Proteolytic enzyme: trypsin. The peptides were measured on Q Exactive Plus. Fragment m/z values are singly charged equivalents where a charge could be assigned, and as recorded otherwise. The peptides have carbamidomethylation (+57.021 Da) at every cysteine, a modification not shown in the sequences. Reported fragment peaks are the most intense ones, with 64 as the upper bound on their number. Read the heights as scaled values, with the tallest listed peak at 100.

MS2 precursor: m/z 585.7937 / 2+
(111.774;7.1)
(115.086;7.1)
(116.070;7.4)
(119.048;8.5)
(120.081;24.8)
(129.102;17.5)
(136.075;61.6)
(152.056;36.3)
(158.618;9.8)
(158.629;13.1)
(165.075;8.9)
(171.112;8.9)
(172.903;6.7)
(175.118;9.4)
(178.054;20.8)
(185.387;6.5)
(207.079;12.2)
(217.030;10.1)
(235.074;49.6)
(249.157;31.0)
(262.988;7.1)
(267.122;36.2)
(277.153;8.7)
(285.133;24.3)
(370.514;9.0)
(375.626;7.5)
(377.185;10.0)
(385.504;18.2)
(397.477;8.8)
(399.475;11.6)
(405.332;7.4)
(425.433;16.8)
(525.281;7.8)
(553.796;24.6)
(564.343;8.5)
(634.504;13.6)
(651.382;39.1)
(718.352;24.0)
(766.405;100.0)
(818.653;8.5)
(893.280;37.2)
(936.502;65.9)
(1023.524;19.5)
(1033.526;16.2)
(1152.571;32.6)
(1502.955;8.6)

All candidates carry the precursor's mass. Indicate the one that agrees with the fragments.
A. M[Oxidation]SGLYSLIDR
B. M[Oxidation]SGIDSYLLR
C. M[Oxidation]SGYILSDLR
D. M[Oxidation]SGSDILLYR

B, which is M[Oxidation]SGIDSYLLR.

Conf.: almost certain
Peak identities: 175.12 y1 | 564.34 y4 | 651.38 y5 | 766.41 y6 | 936.50 y8 | 1023.52 y9 | 235.07 b2 | 207.08 a2 | 553.80 precursor-64^2 | 136.08 imm. Y